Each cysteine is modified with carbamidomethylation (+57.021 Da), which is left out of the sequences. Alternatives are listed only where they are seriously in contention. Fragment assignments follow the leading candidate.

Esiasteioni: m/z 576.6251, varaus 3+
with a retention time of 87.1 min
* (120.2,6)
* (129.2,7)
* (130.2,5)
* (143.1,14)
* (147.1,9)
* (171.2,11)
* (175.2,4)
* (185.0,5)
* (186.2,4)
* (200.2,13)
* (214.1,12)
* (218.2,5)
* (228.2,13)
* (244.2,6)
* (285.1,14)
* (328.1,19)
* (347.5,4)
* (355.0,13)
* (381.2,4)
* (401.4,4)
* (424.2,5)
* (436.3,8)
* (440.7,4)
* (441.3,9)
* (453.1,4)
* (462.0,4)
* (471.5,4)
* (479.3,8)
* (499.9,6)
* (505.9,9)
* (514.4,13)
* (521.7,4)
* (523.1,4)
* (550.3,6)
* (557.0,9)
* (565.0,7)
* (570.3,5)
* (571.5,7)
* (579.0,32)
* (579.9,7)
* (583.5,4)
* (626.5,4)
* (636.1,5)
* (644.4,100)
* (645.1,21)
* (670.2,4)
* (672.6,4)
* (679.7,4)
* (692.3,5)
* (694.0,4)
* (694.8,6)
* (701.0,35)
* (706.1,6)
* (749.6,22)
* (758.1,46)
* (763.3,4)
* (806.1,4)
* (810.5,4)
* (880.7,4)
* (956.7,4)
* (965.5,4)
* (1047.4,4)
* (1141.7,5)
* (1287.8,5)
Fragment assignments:
* 147.1 = y1
* 175.2 = b1
* 328.1 = b6(2+)
* 579.0 = b10(2+)
* 129.2 = y1-18
* 228.2 = b2-18
* 218.2 = a2
* 285.1 = b3-18 or y2-18
* 644.4 = y10(2+) or b11(2+)
* 120.2 = imm(F)
Best match: [Carbamyl]-MAGHSQFKNIMHRK
Confidence: 75%
Alternative assignments: none found
Observed mass: 1726.853 Da

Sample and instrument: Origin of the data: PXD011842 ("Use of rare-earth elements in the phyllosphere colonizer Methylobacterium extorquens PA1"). The biological source of the sample is Methylorubrum extorquens PA1. Conditions of this sample: strain: PA1; material: bacterial cells. Enzyme used for proteolysis: trypsin. Setup: Orbitrap Fusion, HCD. The fragment scans are low resolution (about ±0.5 m/z).